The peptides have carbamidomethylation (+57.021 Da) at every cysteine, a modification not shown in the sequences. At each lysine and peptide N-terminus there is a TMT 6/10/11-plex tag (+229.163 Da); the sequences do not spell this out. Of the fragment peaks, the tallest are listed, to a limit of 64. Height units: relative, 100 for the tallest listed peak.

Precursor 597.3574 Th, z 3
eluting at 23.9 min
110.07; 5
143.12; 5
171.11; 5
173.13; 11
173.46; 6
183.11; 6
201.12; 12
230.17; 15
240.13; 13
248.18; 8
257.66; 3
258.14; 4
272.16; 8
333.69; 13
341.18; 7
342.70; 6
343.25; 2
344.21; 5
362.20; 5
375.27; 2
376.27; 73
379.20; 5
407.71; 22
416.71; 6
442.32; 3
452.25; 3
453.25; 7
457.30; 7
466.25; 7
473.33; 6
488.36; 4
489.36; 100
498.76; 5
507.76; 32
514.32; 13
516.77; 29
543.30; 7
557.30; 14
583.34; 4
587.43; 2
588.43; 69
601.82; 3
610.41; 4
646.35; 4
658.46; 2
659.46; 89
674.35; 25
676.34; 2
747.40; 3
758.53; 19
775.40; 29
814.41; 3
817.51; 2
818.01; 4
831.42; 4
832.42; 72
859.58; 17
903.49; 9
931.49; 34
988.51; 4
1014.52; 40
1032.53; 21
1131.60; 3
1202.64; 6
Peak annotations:
m/z 376.27: y1 +K
m/z 489.36: y2 +I
m/z 588.43: y3 +V
m/z 659.46: y4 +A
m/z 758.53: y5 +V
m/z 859.58: y6 +T
m/z 344.21: b1 +N
m/z 457.30: b2 +L
m/z 514.32: b3 +G
m/z 674.35: b4 +C
m/z 775.40: b5 +T
m/z 832.42: b6 +G
m/z 931.49: b7 +V
m/z 1032.53: b8 +T
m/z 1131.60: b9 +V
m/z 1202.64: b10 +A
m/z 814.41: b6-H2O
m/z 1014.52: b8-H2O
m/z 646.35: a4
m/z 747.40: a5
m/z 903.49: a7
m/z 143.12: LG-CO internal
m/z 171.11: LG internal
m/z 173.13: VT-CO internal
m/z 183.11: VT-H2O internal
m/z 201.12: VT internal
m/z 240.13: TGV-H2O internal
m/z 258.14: TGV internal
m/z 272.16: TVA internal
m/z 230.17: intact tag
What it could be:
1. NLGCTGVTVAVIK (confidence 99%)
Modified residues: only the fixed ones | Chemical formula: C73[13C]8H142N18[15N]2O22S | Intensity explained: 75% | Bond coverage: 12 of 12 | Protein: phosphoserine transaminase (CTHT_0028130, G0S7H2) | Residues: 246-258 | Organism: Chaetomium thermophilum | Measured neutral mass: 1789.050 Da | Order not fixed by the main ion series: none

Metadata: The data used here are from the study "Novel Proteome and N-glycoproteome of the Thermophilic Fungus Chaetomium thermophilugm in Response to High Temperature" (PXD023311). Sample source (organism): Thermochaetoides thermophila. Experimental condition: strain: CGMCC 3.17990; material: mycelium; medium: CCM medium; time: 3 days growth; temperature: 30, 50 and 55 °C mixed in one TMT set; fraction: 6. The digest was prepared with trypsin. MS instrument: Q Exactive Plus | fragmentation: HCD.